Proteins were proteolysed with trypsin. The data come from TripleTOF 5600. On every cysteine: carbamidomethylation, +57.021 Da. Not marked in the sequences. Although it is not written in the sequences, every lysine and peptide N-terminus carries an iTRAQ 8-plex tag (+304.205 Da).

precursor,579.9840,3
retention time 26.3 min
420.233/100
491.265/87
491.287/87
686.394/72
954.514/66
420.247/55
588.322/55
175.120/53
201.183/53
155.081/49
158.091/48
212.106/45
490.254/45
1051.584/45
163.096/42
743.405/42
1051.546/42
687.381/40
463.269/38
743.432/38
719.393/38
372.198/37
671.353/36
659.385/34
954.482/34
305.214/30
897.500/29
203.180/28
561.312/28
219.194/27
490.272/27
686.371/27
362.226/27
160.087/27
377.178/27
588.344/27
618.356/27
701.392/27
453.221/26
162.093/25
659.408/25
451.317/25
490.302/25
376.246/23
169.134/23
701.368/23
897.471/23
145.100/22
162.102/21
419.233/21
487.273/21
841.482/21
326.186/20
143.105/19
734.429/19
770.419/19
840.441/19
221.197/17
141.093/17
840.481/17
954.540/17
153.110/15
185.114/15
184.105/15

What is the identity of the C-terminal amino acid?
Arginine, symbol R.

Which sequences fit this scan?
DAPVPGGPGPVLSDR
Probability: 0.99

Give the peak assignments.
175.12: y1, 377.18: y3, 490.25: y4, 686.39: y6, 743.41: y7, 840.44: y8, 897.47: y9, 954.51: y10, 1051.55: y11, 420.23: b1, 588.32: b3, 841.48: b6, 158.09: y1-NH3, 305.21: intact tag

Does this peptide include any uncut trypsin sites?
Count: 0.

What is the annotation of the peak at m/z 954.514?
At m/z 954.514 the ion is y10, which denotes the last 10 residues (GGPGPVLSDR), charge 1+.